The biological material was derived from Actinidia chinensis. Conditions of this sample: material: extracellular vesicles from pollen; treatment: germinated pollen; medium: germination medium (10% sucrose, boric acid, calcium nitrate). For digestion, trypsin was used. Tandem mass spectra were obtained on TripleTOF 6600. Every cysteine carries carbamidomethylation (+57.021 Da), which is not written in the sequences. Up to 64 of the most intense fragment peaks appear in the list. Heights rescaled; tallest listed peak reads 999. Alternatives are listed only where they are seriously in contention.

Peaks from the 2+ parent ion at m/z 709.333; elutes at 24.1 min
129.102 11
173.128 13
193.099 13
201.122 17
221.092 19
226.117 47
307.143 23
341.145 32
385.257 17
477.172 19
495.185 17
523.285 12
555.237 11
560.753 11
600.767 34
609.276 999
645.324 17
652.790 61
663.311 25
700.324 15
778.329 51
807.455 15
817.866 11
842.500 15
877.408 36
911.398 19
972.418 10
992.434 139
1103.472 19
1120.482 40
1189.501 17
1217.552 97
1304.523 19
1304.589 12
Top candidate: ISPQDVDENICK
Confidence: 99%
Molecular formula: C58H96N16O23S
Calculated monoisotopic mass: 1416.6555 Da
Explained intensity: 89%
Bonds covered: 8 of 11
Precursor neutral mass: 1416.651 Da
Stretches of unproven order: E8-I10, C11-K12
Explained peaks:
129.10: y1-H2O
173.13: a2
201.12: b2
226.12: internal-PQ
307.14: y2
341.15: internal-PQD
555.24: internal-PQDVD
560.75: y9^2+
600.77: y10-NH3^2+
609.28: y10^2+
652.79: y11^2+
663.31: y5
700.32: p-H2O^2+
778.33: y6
877.41: y7
992.43: y8
1103.47: y9-NH3
1120.48: y9
1217.55: y10
1304.59: y11